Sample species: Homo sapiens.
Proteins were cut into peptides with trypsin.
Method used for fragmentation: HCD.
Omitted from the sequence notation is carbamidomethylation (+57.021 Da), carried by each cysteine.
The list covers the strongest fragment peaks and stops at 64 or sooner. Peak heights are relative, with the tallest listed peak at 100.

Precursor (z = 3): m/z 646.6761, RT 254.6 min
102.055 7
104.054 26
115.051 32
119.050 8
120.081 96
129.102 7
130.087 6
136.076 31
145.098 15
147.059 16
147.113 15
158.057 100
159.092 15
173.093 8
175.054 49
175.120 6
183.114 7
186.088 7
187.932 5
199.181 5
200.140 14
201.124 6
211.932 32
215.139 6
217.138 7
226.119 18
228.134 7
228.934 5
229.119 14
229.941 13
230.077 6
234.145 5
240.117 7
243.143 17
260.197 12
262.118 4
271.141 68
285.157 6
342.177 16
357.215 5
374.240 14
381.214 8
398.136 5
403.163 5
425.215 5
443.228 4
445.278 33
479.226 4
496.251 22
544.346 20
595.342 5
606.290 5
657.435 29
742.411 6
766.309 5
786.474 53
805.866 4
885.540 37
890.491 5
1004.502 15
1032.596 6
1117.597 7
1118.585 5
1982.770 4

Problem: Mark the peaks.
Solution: 147.113 y1, 260.197 y2, 374.240 y3, 445.278 y4, 544.346 y5, 657.435 y6, 786.474 y7, 885.540 y8, 1032.596 y9, 158.057 b1, 271.141 b2, 342.177 b3, 443.228 b4, 129.102 y1-H2O, 130.087 y1-NH3, 357.215 y3-NH3, 425.215 b4-H2O, 496.251 b5-H2O, 243.143 a2, 145.098 internal AT-CO, 173.093 internal AT, 186.088 internal AN, 200.140 internal NL-CO, 201.124 internal VE-CO, 228.134 internal NL, 229.119 internal VE, 230.077 internal DN, 262.118 internal NF, 285.157 internal VAN, 102.055 imm. E, 120.081 imm. F, 136.076 imm. Y

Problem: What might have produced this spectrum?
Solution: [Carbamyl]-NLATAYDNFVELVANLK
Probability correct: 0.99

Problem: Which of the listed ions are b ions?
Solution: b1, b2, b3 and b4.

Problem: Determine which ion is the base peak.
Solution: Peak at m/z 158.057, assigned b1: the first residue (N), charge 1+.